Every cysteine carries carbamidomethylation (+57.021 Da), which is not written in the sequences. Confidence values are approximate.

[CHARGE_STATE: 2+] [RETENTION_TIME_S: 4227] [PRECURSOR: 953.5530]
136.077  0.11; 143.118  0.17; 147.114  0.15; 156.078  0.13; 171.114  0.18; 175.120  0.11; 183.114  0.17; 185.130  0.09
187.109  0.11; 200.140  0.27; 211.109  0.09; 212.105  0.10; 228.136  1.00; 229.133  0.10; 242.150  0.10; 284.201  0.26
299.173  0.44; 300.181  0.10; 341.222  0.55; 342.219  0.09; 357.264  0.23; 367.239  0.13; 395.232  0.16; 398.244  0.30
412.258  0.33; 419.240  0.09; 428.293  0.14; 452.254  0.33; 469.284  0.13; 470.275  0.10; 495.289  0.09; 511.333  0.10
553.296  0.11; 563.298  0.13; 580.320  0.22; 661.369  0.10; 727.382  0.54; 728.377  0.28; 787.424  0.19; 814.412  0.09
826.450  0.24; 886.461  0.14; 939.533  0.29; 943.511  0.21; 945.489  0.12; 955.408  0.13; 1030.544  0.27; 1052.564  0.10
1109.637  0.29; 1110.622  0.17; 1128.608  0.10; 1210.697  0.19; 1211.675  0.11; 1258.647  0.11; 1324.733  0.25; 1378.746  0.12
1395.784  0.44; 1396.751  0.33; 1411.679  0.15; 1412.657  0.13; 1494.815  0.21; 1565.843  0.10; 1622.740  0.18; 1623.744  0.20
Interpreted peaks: y1 +K at 147.114, y3 +FT at 395.232, y4 +G at 452.254, y5 +Q at 580.320, y6 +F at 727.382, y7 +V at 826.450, y8 +L at 939.533, y10 +GI at 1109.637, y11 +T at 1210.697, y12 +N at 1324.733, y13 +A at 1395.784, b2 +IN at 228.136, b3 +L at 341.222, b4 +A at 412.258, b5 +V at 511.333, y13-NH3 at 1378.746, b2-NH3 at 211.109, a2 at 200.140, internal-AV-CO at 143.118, internal-AV at 171.114, internal-LA at 185.130, internal-AVA at 242.150, internal-LAV at 284.201, internal-NLA at 299.173, internal-NLAV at 398.244
Leading candidate: INLAVANTGILVFQGFTK (99%)
Modified residues: none
Chemical formula: C89H144N22O24
Explained intensity: 56%
Backbone bonds with an ion: 14 of 17
Protein: FERM, ARHGEF and pleckstrin domain-containing protein 1 (FARP1, Q9Y4F1)
Position in protein: 240-257
Taxon: Homo sapiens
Residues the ladder does not order: I1-N2, G9-I10, F16-T17

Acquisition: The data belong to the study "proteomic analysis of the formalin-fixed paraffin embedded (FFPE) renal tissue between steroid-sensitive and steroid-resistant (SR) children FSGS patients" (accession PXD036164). Biological source: Homo sapiens. Sample conditions: material: kidney biopsy, formalin-fixed paraffin-embedded; clinical group: focal segmental glomerulosclerosis (children). The proteins underwent trypsin digestion. For these measurements the instrument was Q Exactive HF and fragmentation was done by HCD.